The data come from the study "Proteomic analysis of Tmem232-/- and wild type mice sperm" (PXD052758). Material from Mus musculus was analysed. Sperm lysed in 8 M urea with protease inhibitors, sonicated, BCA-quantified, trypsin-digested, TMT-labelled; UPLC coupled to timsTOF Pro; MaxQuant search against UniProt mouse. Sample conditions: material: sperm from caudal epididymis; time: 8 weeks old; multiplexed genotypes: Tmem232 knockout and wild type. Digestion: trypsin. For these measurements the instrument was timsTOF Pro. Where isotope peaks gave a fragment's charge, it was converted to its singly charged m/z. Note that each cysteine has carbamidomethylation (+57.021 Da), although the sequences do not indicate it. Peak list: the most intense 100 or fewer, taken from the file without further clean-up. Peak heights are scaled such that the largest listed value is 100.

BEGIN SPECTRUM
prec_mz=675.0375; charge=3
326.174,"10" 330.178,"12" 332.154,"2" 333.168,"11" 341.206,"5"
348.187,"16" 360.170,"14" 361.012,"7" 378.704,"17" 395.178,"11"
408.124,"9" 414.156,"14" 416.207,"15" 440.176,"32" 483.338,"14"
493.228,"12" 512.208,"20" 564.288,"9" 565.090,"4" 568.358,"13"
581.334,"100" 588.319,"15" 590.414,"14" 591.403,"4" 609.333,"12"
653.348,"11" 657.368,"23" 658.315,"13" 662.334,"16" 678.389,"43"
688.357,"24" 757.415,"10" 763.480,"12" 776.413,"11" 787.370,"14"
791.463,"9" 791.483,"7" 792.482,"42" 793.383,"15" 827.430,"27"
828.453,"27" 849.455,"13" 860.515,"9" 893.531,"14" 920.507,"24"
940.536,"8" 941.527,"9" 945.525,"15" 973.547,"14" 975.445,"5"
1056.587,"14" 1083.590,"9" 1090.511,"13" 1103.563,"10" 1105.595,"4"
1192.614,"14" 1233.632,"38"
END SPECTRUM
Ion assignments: y4 (609.333) | y5 2+ (378.704) | y6 (827.430) | y7 (940.536) | y8 (1103.563) | b5 (581.334) | b6 (678.389) | b7 (791.483) | b8 (920.507) | b9 (1083.590) | a7 (763.480) | internal-YLA (348.187)
Assignment: VRPLDPIEYLAFWLYK, 99%
PTMs: none; Formula: C101H147N21O23; Calculated mass: 2022.0979 Da; Mass error: -3.6 ppm; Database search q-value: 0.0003; Source protein: DPY30 domain-containing protein 1 (Dydc1, Q9D9T0); Location: 24-39; Taxon: Mus musculus